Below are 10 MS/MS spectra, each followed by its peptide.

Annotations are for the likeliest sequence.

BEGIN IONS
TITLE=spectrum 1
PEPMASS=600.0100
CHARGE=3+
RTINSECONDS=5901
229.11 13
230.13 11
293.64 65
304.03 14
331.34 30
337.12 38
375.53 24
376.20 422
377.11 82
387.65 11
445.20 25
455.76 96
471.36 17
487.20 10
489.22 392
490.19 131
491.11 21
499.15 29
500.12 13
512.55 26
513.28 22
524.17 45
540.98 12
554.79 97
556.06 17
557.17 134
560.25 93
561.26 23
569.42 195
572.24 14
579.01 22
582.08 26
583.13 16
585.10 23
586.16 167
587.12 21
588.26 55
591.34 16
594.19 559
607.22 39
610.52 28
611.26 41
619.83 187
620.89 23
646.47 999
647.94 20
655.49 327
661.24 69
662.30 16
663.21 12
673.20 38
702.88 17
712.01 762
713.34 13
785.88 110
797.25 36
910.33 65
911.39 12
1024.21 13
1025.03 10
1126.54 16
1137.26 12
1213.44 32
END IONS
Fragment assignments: y4(2+) = 331.34, y1 = 376.20, y1 M+1 = 377.11, y2 = 489.22, y2 M+1 = 490.19, b7(2+) = 512.55, y3 = 560.25, y3 M+1 = 561.26, b8(2+) = 569.42, prec-H2O(3+) = 594.19, b9(2+) = 619.83, b10-H2O(2+) = 646.47, b10(2+) = 655.49, y4 = 661.24, y4 M+1 = 662.30, b11(2+) = 712.01
Proposed peptides:
* (tmt)-VNFGDDFLTALK(tmt) | 0.90

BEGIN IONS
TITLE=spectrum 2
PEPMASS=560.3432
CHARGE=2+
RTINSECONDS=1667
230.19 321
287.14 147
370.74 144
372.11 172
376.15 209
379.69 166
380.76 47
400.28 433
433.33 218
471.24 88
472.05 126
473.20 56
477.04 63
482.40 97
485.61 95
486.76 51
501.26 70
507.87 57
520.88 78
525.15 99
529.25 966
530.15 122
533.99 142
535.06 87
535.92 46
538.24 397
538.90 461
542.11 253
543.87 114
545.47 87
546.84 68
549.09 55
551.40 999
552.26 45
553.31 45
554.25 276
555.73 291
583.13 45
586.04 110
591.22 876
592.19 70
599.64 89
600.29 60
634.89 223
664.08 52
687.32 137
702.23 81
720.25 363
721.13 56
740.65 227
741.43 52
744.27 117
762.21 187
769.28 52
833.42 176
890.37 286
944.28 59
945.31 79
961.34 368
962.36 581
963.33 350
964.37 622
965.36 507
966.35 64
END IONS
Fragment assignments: b1 = 287.14, a2 = 372.11, y1 = 376.15, b2 = 400.28, y2 = 433.33, a3 = 501.26, b3 = 529.25, b3 M+1 = 530.15, prec-H2O(2+) = 551.40, y4 = 591.22, y4 M+1 = 592.19, b5 = 687.32, y5 = 720.25, y5 M+1 = 721.13, b6 = 744.27, y6 = 833.42
Proposed peptides:
* (tmt)-GLEGTGK(tmt) | 0.99

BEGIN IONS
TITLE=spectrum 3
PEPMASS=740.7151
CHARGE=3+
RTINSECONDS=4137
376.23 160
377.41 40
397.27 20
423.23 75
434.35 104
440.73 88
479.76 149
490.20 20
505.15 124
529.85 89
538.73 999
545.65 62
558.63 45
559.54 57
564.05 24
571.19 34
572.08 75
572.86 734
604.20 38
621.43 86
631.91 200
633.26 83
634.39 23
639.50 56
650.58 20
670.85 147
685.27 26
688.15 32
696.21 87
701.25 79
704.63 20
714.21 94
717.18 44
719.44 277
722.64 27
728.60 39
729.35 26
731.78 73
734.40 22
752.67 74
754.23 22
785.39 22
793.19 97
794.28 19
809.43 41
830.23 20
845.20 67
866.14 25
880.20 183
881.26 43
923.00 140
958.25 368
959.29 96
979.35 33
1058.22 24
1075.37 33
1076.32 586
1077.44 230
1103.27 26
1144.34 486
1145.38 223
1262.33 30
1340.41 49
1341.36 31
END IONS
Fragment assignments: y1 = 376.23, y1 M+1 = 377.41, y5(2+) = 440.73, b6(2+) = 479.76, y2 = 505.15, y7(2+) = 538.73, b3 = 571.19, b7(2+) = 572.86, b8(2+) = 621.43, y8(2+) = 631.91, y3 = 633.26, y3 M+1 = 634.39, b9(2+) = 670.85, b4 = 685.27, y9(2+) = 688.15, b10(2+) = 714.21, y4 = 793.19, y4 M+1 = 794.28, b5 = 845.20, y5 = 880.20, y5 M+1 = 881.26, b13(2+) = 923.00, b6 = 958.25, b6 M+1 = 959.29, y6 = 979.35, y7 = 1076.32, y7 M+1 = 1077.44, b7 = 1144.34, b7 M+1 = 1145.38, y8 = 1262.33, b9 = 1340.41, b9 M+1 = 1341.36
Proposed peptides:
* (tmt)-NNINC(cam)LWPVSC(cam)QEK(tmt) | 0.99

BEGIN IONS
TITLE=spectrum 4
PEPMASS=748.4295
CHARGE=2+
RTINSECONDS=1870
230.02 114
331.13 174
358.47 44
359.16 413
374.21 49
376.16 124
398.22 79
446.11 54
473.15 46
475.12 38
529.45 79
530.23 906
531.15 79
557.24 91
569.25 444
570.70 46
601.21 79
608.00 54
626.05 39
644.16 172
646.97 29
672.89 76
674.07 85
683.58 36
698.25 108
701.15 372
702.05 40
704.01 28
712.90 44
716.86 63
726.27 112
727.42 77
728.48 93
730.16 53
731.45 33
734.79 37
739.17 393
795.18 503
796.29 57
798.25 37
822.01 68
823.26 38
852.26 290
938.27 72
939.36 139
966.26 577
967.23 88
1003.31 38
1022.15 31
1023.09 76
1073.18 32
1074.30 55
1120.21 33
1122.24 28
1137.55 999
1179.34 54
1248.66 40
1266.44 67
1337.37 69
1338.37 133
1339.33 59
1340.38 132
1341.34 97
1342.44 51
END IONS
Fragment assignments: a1 = 331.13, b1 = 359.16, y1 = 376.16, y6(2+) = 398.22, y3 = 530.23, y3 M+1 = 531.15, b3 = 557.24, y10(2+) = 569.25, y4 = 601.21, b4-H2O = 626.05, b4 = 644.16, y5 = 698.25, b5 = 701.15, b5 M+1 = 702.05, prec-H2O(2+) = 739.17, y6 = 795.18, y6 M+1 = 796.29, b6 = 798.25, y7 = 852.26, y8 = 939.36, b8 = 966.26, b8 M+1 = 967.23, y10 = 1137.55
Proposed peptides:
* (tmt)-EPTSGPPAPGK(tmt) | 0.99

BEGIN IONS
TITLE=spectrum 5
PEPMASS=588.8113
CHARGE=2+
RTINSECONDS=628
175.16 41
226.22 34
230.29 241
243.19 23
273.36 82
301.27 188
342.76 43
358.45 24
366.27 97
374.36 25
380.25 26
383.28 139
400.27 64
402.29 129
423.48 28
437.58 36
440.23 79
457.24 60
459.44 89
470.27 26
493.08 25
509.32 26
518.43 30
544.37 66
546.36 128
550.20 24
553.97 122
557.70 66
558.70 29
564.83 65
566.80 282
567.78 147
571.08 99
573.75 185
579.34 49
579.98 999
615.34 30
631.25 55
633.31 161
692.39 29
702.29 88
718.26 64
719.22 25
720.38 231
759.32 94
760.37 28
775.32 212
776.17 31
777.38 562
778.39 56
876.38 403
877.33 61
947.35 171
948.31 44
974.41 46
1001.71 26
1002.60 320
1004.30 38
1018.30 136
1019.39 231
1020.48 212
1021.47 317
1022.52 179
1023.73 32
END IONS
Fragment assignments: y1 = 175.16, a1 = 273.36, b1 = 301.27, a2 = 374.36, y3-NH3 = 383.28, y3 = 400.27, b2 = 402.29, y4-NH3 = 440.23, y4 = 457.24, b3 = 459.44, y5 = 544.37, b4 = 546.36, prec-H2O(2+) = 579.98, b5-H2O = 615.34, y6 = 631.25, b5 = 633.31, a6 = 692.39, b6-H2O = 702.29, y7 = 718.26, y7 M+1 = 719.22, b6 = 720.38, b7-H2O = 759.32, b7-H2O M+1 = 760.37, y8 = 775.32, y8 M+1 = 776.17, b7 = 777.38, b7 M+1 = 778.39, y9 = 876.38, y9 M+1 = 877.33, b9 = 1002.60
Proposed peptides:
* (tmt)-ATGSSSGPQR | 0.99

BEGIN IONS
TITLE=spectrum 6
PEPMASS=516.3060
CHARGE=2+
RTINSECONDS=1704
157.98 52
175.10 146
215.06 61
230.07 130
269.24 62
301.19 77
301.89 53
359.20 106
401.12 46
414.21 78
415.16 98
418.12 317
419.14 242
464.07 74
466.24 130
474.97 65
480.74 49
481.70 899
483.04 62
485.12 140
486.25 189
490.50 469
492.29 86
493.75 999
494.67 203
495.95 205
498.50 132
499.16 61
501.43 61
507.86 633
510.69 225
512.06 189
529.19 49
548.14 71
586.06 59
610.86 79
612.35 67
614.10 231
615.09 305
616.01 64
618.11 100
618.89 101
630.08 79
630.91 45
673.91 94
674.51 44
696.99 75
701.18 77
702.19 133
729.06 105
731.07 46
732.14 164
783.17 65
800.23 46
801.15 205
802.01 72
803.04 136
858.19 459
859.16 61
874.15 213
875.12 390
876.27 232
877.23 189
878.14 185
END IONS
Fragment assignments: y1-NH3 = 157.98, y1 = 175.10, y2-NH3 = 215.06, b1 = 301.19, y4-NH3 = 401.12, b2 = 414.21, y4 = 418.12, b3 = 485.12, y5-H2O = 529.19, b4 = 614.10, y6 = 618.11, b5 = 701.18, b6 = 800.23
Proposed peptides:
* (tmt)-ALAESVGR | 0.90

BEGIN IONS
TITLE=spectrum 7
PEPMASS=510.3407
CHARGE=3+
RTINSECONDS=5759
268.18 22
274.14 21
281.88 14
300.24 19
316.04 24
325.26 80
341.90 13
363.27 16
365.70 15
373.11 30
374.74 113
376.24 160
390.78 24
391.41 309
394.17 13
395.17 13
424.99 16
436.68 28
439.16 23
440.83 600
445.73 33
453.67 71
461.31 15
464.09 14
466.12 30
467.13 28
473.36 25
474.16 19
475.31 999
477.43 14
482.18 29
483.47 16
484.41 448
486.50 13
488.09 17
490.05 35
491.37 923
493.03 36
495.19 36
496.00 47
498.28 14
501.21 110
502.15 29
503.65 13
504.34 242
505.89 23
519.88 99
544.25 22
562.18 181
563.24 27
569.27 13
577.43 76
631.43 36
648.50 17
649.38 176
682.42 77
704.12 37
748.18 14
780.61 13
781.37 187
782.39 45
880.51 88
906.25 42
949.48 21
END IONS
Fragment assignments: y4(2+) = 325.26, y5(2+) = 374.74, y1 = 376.24, b5(2+) = 391.41, b6(2+) = 440.83, b7-H2O(2+) = 475.31, b7(2+) = 484.41, y2 = 491.37, prec-H2O(3+) = 504.34, b8(2+) = 519.88, y3-H2O = 544.25, y3 = 562.18, y3 M+1 = 563.24, b9(2+) = 577.43, y4 = 649.38, b4 = 682.42, b5 = 781.37, b5 M+1 = 782.39, b6 = 880.51
Proposed peptides:
* (tmt)-ILILVVSADK(tmt) | 0.99

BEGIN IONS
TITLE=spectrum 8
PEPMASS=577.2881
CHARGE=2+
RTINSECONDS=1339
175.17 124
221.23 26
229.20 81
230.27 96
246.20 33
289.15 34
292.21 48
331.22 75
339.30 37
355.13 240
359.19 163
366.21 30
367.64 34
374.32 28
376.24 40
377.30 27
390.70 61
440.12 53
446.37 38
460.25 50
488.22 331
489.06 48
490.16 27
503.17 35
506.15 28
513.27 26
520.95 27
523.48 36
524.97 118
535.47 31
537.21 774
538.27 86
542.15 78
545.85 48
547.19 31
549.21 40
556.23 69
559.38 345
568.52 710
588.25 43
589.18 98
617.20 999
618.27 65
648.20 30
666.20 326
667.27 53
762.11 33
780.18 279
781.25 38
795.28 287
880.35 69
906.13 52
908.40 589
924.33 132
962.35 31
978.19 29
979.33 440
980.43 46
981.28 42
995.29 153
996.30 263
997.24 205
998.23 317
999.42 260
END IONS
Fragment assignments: y1 = 175.17, y2 = 246.20, a1 = 331.22, b1 = 359.19, a2 = 460.25, b2 = 488.22, b2 M+1 = 489.06, y4 = 537.21, y4 M+1 = 538.27, prec-H2O(2+) = 568.52, a3 = 589.18, b3 = 617.20, b3 M+1 = 618.27, y5-H2O = 648.20, y5 = 666.20, y5 M+1 = 667.27, b4 = 780.18, b4 M+1 = 781.25, y6 = 795.28, a5 = 880.35, b5 = 908.40, b6-NH3 = 962.35, b6 = 979.33, b6 M+1 = 980.43
Proposed peptides:
* (tmt)-EEEYQAR | 0.99

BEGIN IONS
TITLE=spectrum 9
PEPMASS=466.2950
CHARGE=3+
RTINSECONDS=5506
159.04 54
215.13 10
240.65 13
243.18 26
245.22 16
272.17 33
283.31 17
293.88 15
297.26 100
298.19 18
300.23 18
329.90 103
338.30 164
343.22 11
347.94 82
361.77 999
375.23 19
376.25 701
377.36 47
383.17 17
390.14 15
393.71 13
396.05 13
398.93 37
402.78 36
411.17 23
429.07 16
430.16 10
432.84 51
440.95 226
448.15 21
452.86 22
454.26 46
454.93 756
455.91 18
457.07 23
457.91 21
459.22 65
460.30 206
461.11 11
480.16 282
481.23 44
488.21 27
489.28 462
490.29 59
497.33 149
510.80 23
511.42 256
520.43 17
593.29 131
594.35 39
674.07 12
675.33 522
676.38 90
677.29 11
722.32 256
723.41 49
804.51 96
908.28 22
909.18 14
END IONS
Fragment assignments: Imm-W = 159.04, b3(2+) = 297.26, y3(2+) = 338.30, b4(2+) = 361.77, y1 = 376.25, y1 M+1 = 377.36, y4(2+) = 402.78, b5(2+) = 454.93, y5(2+) = 459.22, prec-H2O(3+) = 460.30, b2 = 480.16, b2 M+1 = 481.23, y2 = 489.28, y2 M+1 = 490.29, b6(2+) = 511.42, b3 = 593.29, b3 M+1 = 594.35, y3 = 675.33, y3 M+1 = 676.38, b4 = 722.32, b4 M+1 = 723.41, y4 = 804.51, b5 = 908.28, b5 M+1 = 909.18
Proposed peptides:
* (tmt)-LHIEWIK(tmt) | 0.99

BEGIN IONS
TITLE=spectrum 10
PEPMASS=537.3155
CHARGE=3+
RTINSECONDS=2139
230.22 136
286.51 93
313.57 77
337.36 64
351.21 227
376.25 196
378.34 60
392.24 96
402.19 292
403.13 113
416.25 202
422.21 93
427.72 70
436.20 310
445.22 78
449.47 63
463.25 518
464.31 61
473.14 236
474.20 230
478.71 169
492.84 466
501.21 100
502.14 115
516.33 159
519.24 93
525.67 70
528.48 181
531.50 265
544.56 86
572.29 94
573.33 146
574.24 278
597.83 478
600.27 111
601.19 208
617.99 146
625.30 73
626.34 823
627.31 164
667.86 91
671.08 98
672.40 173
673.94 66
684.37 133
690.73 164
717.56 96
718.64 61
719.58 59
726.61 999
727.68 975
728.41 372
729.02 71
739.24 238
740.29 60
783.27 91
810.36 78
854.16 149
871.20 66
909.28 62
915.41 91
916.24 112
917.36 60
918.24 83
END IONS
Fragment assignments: b4(2+) = 351.21, y1 = 376.25, b2 = 416.25, b6(2+) = 436.20, y2-H2O = 445.22, y2 = 463.25, y2 M+1 = 464.31, b7(2+) = 492.84, prec-H2O(3+) = 531.50, b3 = 572.29, b8(2+) = 574.24, y8(2+) = 597.83, b9(2+) = 617.99, y3 = 626.34, y3 M+1 = 627.31, b4-NH3 = 684.37, y5 = 810.36
Proposed peptides:
* (tmt)-ADREVAIYSK(tmt) | 0.99

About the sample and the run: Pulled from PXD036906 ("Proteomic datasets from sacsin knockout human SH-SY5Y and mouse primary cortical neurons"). Sample: Mus musculus. Protein digestion was performed with trypsin. The data were collected using CID fragmentation. MS2 resolution: low (0.5 m/z tolerance).